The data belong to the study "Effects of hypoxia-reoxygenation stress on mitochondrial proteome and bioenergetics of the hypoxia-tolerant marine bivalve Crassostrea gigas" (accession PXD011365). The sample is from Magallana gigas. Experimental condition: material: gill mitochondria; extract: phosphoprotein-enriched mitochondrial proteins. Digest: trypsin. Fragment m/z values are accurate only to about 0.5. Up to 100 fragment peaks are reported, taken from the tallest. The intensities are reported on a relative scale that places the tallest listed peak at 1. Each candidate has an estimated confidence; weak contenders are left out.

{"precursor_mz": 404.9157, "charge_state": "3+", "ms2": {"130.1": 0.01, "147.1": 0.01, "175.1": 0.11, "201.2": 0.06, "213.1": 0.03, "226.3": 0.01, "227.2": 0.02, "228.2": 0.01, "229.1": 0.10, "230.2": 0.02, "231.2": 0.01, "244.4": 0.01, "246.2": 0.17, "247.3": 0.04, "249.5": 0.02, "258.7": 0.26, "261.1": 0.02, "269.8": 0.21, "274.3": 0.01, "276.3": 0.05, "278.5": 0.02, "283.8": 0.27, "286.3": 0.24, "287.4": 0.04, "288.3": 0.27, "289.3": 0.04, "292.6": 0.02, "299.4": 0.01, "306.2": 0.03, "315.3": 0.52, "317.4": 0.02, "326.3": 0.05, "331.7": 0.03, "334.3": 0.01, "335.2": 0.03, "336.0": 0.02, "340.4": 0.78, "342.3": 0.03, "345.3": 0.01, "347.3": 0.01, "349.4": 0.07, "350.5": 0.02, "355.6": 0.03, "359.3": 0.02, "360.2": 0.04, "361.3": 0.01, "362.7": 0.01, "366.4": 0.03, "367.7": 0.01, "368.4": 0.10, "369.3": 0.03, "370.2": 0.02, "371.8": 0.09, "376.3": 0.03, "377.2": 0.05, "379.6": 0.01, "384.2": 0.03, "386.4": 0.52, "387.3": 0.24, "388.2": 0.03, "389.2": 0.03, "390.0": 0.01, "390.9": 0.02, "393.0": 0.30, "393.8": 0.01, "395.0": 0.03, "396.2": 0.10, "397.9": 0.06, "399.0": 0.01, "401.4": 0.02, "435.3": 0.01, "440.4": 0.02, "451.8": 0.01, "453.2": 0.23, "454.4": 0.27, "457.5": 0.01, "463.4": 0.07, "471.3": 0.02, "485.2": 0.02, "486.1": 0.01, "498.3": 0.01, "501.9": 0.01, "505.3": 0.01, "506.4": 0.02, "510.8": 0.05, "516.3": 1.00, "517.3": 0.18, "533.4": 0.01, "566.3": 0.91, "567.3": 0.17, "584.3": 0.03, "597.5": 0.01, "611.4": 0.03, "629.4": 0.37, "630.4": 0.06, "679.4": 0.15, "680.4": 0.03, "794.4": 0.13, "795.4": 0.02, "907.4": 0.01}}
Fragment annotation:
175.1 y1
288.3 y2
401.4 y3
201.2 y3^2
516.3 y4
258.7 y4^2
629.4 y5
315.3 y5^2
371.8 y6^2
584.3 b5
349.4 b6^2
463.4 b8^2
611.4 y5-H2O
453.2 b4-H2O
566.3 b5-H2O
283.8 b5-H2O^2
679.4 b6-H2O
340.4 b6-H2O^2
794.4 b7-H2O
517.3 y4 13C
567.3 b5-H2O 13C
630.4 y5 13C
795.4 b7-H2O 13C
Peptide: ENKVILDLLR
Match probability: 99%
Chemical formula: C54H97N15O16; Calculated mass: 1211.7238 Da; Error: +1.2 ppm; Bond coverage: 6 of 9; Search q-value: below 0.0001; Precursor neutral mass: 1211.725 Da; Order taken from the database: E1-V4